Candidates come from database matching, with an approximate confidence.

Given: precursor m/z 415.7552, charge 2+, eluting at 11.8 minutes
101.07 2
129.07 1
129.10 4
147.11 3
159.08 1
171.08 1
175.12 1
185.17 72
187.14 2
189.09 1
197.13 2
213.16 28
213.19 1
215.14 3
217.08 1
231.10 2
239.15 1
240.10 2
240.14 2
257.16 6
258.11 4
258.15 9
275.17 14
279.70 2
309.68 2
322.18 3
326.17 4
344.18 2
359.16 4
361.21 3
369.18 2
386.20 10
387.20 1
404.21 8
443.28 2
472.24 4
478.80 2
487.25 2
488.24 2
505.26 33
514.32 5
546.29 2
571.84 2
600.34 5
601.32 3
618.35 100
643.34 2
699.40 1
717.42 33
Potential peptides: {"IVITEQK": "99%"}
Modifications: none
Theoretical neutral mass: 829.4909 Da
Intensity explained: 90%
Bond coverage: 6 of 6
From protein: F420-dependent methylenetetrahydromethanopterin dehydrogenase (mtd, Q6M099)
Observed mass: 829.496 Da
Fragment annotation:
101.07 2 Imm-Q
129.07 1 ?
129.10 4 y1-18
147.11 3 y1
159.08 1 ?
171.08 1 ?
175.12 1 ?
185.17 72 a2
187.14 2 internal IT-28
189.09 1 ?
197.13 2 internal IT-18
213.16 28 b2
213.19 1 ?
215.14 3 internal IT
217.08 1 ?
231.10 2 internal TE
239.15 1 ?
240.10 2 ?
240.14 2 ?
257.16 6 y2-18
258.11 4 internal EQ
258.15 9 y2-17
275.17 14 y2
279.70 2 ?
309.68 2 y5^2+
322.18 3 ?
326.17 4 internal ITE-18
344.18 2 internal ITE
359.16 4 internal TEQ
361.21 3 ?
369.18 2 ?
386.20 10 y3-18
387.20 1 ?
404.21 8 y3
443.28 2 ?
472.24 4 internal ITEQ
478.80 2 ?
487.25 2 y4-18
488.24 2 y4-17
505.26 33 y4
514.32 5 ?
546.29 2 ?
571.84 2 ?
600.34 5 y5-18
601.32 3 y5-17
618.35 100 y5
643.34 2 ?
699.40 1 y6-18
717.42 33 y6

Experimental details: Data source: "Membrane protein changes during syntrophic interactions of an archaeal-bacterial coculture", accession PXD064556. Organisms in this study: Nitratidesulfovibrio vulgaris str. Hildenborough and Methanococcus maripaludis S2. Experimental condition: material: whole cells; medium: CCMA medium, anaerobic, 37 °C; time: stationary phase. Peptides were generated by digestion with trypsin. Peptides were fragmented with HCD and the spectra were recorded on Orbitrap Exploris 480.